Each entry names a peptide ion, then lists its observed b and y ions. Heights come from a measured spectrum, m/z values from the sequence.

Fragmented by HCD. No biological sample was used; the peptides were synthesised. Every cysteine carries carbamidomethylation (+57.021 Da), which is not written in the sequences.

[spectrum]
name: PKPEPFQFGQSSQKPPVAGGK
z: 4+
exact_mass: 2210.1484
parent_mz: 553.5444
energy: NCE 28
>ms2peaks
147.11 <7%> y1+
204.13 <2%> y2+
226.15 <19%> b2+
261.16 <8%> y3+
275.16 <6%> b5++
313.19 <12%> y7++
323.21 <2%> b3+
332.19 <6%> y4+
348.69 <25%> b6++
412.72 <44%> b7++
452.25 <6%> b4+
463.25 <6%> y14+++
484.78 <3%> y10++
486.25 <14%> b8++
505.94 <3%> y15+++
514.76 <3%> b9++
528.30 <24%> y11++
587.31 <11%> y17+++
592.33 <10%> y12++
620.84 <60%> y13++
625.37 <30%> y7+
662.67 <14%> y19+++
665.82 <3%> b12++
694.37 <100%> y14++
696.37 <15%> b6+
705.37 <6%> y20+++
729.85 <3%> b13++
753.46 <4%> y8+
758.40 <31%> y15++
824.43 <10%> b7+
880.46 <7%> y17++

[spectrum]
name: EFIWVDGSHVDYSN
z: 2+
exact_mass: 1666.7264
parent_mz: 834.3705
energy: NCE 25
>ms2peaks
133.06 <16%> y1+
220.09 <26%> y2+
277.12 <100%> b2+
383.16 <8%> y3+
390.20 <47%> b3+
498.18 <2%> y4+
576.28 <22%> b4+
597.25 <2%> y5+
639.77 <11%> y11++
643.30 <3%> b11++
675.35 <12%> b5+
696.31 <9%> y12++
724.83 <2%> b12++
734.31 <7%> y6+
790.38 <3%> b6+
821.34 <3%> y7+
847.40 <1%> b7+
878.36 <20%> y8+
934.43 <1%> b8+
993.39 <66%> y9+
1071.49 <2%> b9+
1092.46 <62%> y10+
1170.56 <5%> b10+
1278.54 <66%> y11+
1285.58 <10%> b11+
1391.62 <10%> y12+
1448.65 <9%> b12+
1535.68 <3%> b13+

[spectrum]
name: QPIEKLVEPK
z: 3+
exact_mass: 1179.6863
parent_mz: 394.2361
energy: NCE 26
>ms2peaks
147.11 <13%> y1+
236.64 <1%> y4++
244.17 <100%> y2+
293.18 <6%> y5++
339.20 <1%> b3+
357.23 <14%> y6++
373.21 <14%> y3+
421.75 <11%> y7++
469.27 <1%> b8++
472.28 <43%> y4+
478.29 <20%> y8++
517.80 <5%> b9++
526.82 <5%> y9++
585.36 <31%> y5+
713.46 <9%> y6+
842.50 <5%> y7+
955.58 <1%> y8+